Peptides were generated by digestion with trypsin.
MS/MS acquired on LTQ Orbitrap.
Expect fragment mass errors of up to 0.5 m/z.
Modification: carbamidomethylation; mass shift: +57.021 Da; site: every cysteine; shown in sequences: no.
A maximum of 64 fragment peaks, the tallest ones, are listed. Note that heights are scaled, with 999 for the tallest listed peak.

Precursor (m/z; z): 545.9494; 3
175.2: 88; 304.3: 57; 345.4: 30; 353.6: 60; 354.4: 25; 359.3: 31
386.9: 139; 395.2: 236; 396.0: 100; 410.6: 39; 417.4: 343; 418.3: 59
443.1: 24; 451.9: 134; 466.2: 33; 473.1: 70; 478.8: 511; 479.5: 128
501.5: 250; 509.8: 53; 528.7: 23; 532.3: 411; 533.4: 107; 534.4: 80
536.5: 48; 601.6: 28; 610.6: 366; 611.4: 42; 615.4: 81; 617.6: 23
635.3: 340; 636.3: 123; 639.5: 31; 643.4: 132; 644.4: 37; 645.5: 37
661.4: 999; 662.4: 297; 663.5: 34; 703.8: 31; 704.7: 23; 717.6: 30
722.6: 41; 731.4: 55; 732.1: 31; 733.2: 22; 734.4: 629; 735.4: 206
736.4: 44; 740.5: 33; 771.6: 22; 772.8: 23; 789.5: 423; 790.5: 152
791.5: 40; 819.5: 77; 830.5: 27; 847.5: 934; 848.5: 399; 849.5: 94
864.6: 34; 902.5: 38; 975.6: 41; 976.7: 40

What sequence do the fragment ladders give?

The precursor ion (m/z 545.9494, charge 3+) has a neutral mass of 1634.826 Da.

Reading from the C-terminal end, the y series starts at water plus a proton (19.018):
y1 175.2: +156.2 = R
y2 304.3: +129.1 = E
y3 417.4: +113.1 = L/I
y4 532.3: +114.9 = D
y5 661.4: +129.1 = E
y6 789.5: +128.1 = K/Q
y7 902.5: +113.0 = L/I
From the end of the y ladder to the whole peptide (MH+): 733.3 = a stretch of undetermined residues

From a start of one proton (1.007), the b ions read from the N-terminal end:
b(n) 635.3: +634.3 = a stretch of undetermined residues
b(n) 734.4: +99.1 = V
b(n) 847.5: +113.1 = L/I
b(n) 975.6: +128.1 = K/Q

From these steps alone: [634.3]VL(K/Q)EDLER. Mass does not tell L from I, so L stands for either.

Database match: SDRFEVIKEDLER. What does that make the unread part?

634.3: SDRFE, 634.271 by calculation
The peptide's calculated mass is 1634.826 Da.

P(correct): 99%
What each peak is: 175.2 -> y1; 304.3 -> y2; 395.2 -> y6(2+); 417.4 -> y3; 418.3 -> y3 13C; 451.9 -> y7(2+); 478.8 -> y11(3+); 479.5 -> b8-H2O(2+); 501.5 -> y8(2+); 532.3 -> y4; 533.4 -> y4 13C; 610.6 -> b10(2+); 635.3 -> b5; 636.3 -> b5 13C; 639.5 -> y10(2+); 643.4 -> y5-H2O; 661.4 -> y5; 662.4 -> y5 13C; 717.6 -> y11(2+); 734.4 -> b6; 735.4 -> b6 13C; 789.5 -> y6; 790.5 -> y6 13C; 830.5 -> b7-NH3; 847.5 -> b7; 848.5 -> b7 13C; 902.5 -> y7; 975.6 -> b8